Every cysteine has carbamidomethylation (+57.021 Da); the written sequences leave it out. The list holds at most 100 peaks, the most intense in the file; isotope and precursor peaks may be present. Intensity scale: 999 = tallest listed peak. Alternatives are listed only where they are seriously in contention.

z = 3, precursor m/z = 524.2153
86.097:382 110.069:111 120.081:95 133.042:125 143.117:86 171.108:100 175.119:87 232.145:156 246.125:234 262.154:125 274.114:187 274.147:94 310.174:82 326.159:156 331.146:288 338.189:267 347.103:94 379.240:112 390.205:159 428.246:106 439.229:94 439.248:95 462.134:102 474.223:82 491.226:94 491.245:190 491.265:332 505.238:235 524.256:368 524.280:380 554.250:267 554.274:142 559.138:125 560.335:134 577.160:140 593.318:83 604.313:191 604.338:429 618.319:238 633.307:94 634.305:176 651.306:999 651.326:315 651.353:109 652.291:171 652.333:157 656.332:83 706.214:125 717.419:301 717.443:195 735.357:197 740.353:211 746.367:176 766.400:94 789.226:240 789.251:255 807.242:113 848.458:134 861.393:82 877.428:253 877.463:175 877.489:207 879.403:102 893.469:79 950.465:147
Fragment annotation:
* 175.119 = y1 +R
* 338.189 = y2 +Y
* 554.250 = y4 +SE
* 651.306 = y5 +P
* 326.159 = y5(2+)
* 347.103 = b3 +CGE
* 462.134 = b4 +D
* 577.160 = b5 +D
* 706.214 = b6 +E
* 807.242 = b7 +T
* 633.307 = y5-H2O
* 634.305 = y5-NH3
* 746.367 = y6-H2O
* 559.138 = b5-H2O
* 789.226 = b7-H2O
* 133.042 = a1
* 86.097 = imm. L/I
Plausible peptides:
1) CGEDDETIPSEYR - secure
Modifications: only the fixed ones; Bond coverage: 9 of 12; Protein's organism: Homo sapiens; Measured neutral mass: 1569.624 Da; Order not fixed by the main ion series: C1-E3, S10-E11

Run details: Organism(s): Homo sapiens. The digesting enzyme was trypsin. The spectra were recorded on TripleTOF 5600.